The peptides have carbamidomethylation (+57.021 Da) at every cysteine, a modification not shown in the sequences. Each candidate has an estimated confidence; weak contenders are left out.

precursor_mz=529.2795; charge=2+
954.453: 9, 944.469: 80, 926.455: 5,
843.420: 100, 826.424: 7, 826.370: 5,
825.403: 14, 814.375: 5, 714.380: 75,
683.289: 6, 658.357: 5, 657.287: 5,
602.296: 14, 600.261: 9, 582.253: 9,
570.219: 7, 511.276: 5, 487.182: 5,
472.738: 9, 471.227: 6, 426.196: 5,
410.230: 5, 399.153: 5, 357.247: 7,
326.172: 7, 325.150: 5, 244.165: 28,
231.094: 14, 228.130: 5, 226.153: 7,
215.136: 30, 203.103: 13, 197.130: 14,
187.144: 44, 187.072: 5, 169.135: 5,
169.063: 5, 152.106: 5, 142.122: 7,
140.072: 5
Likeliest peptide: ITEGEGNLPK
Probability: 0.99
Mods: none
Chemical formula: C45H76N12O17
Monoisotopic mass: 1056.5451 Da
Precursor mass error: -0.7 ppm
Species: Cicer arietinum
Measured neutral mass: 1056.544 Da
Residues whose order the peaks leave open: G4-N7, P9-K10
Assigned peaks: internal EG-H2O at 169.063 | internal EG at 187.072 | a2 at 187.144 | b2-H2O at 197.130 | b2 at 215.136 | y2-H2O at 226.153 | y2 at 244.165 | b3-H2O at 326.172 | y3 at 357.247 | y9 2+ at 472.738 | b7-H2O at 683.289 | y7 at 714.380 | y8-H2O at 825.403 | y8 at 843.420 | y9-H2O at 926.455 | y9 at 944.469

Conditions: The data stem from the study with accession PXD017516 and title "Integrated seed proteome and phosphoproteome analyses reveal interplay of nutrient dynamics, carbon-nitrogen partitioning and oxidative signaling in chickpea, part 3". The sample originates from Cicer arietinum. Digested with trypsin. MS/MS acquired on TripleTOF 6600.